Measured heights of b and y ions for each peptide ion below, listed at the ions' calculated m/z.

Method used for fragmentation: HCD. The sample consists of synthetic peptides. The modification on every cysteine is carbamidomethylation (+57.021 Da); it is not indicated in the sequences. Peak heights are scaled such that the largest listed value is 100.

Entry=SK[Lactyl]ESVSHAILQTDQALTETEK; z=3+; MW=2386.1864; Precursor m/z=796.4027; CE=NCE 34
Mass	height	Annotation
147.113	37	y1
209.103	8	b3^2+
276.155	16	y2
288.155	100	b2
377.203	45	y3
414.198	45	b7^2+
417.198	35	b3
449.717	70	b8^2+
504.230	10	b4
506.246	32	y4
562.801	5	b10^2+
607.293	79	y5
720.377	69	y6
791.415	75	y7
827.389	14	b7
849.439	11	y15^2+
898.427	68	b8
919.473	35	y8
986.005	6	y18^2+
1011.511	97	b9
1034.500	52	y9
1050.526	32	y19^2+
1124.595	53	b10
1135.548	92	y10
1252.653	47	b11
1263.606	52	y11
1376.690	38	y12
1468.728	7	b13
1489.774	14	y13
1560.812	10	y14
//

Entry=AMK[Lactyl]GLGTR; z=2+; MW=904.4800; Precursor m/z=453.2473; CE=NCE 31
Mass	height	Annotation
175.119	7	y1
203.085	19	b2
223.640	1	y4^2+
252.150	1	y5^2+
276.167	2	y2
333.188	21	y3
352.208	32	y6^2+
366.191	1	b7^2+
403.201	14	b3
417.729	15	y7^2+
446.272	13	y4
460.222	2	b4
503.294	100	y5
573.307	1	b5
630.328	1	b6
703.410	80	y6
834.450	3	y7
//

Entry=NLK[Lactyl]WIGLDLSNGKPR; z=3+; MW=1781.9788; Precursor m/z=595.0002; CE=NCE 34
Mass	height	Annotation
175.119	10	y1
228.134	17	b2
272.172	53	y2
286.169	3	y5^2+
329.685	6	y6^2+
386.227	7	y7^2+
400.267	3	y3
428.250	50	b3
443.741	10	y8^2+
457.288	14	y4
500.283	15	y9^2+
528.793	29	y10^2+
571.331	23	y5
585.336	23	y11^2+
614.330	8	b4
658.363	50	y6
678.375	15	y12^2+
727.414	3	b5
756.414	1	b13^2+
771.447	33	y7
778.433	10	y13^2+
784.435	7	b6
886.474	41	y8
897.519	1	b7
999.558	12	y9
1056.580	100	y10
1169.664	34	y11
1355.743	5	y12
//

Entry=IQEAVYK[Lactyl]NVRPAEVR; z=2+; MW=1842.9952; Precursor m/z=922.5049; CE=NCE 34
Mass	height	Annotation
175.119	64	y1
242.150	32	b2
274.187	100	y2
371.193	20	b3
442.230	17	b4
541.298	7	b5
571.320	39	y5
737.412	19	y12^2+
826.489	5	y7
865.963	7	y14^2+
904.477	5	b7
1273.690	14	b10
1303.712	5	y10
1570.822	54	b13
1669.891	10	b14
//